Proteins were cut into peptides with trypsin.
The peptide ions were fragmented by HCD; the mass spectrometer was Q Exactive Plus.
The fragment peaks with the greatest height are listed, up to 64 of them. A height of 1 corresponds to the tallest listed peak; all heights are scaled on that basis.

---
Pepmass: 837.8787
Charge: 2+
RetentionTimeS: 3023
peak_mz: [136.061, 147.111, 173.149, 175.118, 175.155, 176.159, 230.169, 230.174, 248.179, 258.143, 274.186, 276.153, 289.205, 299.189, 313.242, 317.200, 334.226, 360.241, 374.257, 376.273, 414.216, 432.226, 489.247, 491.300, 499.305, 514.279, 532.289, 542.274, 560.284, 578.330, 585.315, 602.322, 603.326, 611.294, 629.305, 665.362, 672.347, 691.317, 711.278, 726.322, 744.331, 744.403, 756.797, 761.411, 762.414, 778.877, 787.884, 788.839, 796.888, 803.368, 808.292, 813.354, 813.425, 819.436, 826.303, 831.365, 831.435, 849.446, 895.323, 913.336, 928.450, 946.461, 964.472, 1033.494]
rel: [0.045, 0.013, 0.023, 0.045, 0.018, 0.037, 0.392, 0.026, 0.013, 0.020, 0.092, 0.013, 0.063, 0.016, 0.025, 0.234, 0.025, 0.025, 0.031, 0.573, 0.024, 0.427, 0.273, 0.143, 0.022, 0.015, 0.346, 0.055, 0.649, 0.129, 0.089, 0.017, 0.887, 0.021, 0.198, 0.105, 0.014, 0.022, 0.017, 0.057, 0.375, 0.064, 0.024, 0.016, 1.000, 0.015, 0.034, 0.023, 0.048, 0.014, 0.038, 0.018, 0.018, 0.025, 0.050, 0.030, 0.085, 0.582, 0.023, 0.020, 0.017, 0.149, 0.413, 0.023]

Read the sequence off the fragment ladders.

Precursor (2+) at m/z 837.8787: neutral mass 1673.743 Da.

y series (read from the C-terminus; start 19.018, water plus a proton):
y1 376.273: +357.255 = K(+229.16)
y2 491.300: +115.027 = D
y3 578.330: +87.030 = S
y4 665.362: +87.032 = S
y5 762.414: +97.052 = P
y6 849.446: +87.032 = S
y7 964.472: +115.026 = D
Final y -> MH+: 710.28 = residues not identified by this step

With a proton (1.007) as the starting point, the b ladder from the N-terminus reads:
b1 317.200: +316.193 = S with the terminal +229.16
b2 432.226: +115.026 = D
b3 489.247: +57.021 = G
b4 560.284: +71.037 = A
b5 711.278: +150.994 = C(+47.98)
b6 826.303: +115.025 = D
b7 913.336: +87.033 = S

The match is (tmt)-SDGAC(triox)DSPSSDK(tmt) (calculated mass 1673.746 Da).

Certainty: 0.90
Annotation:
762.414: y5
560.284: b4
849.446: y6
376.273: y1
432.226: b2
964.472: y7
230.169: intact tag
532.289: a4
489.247: b3
317.200: b1
946.461: y7-H2O
491.300: y2
578.330: y3
665.362: y4
831.435: y6-H2O
744.403: y5-H2O
289.205: a1
542.274: b4-H2O
826.303: b6
808.292: b6-H2O
414.216: b2-H2O
895.323: b7-H2O
913.336: b7
711.278: b5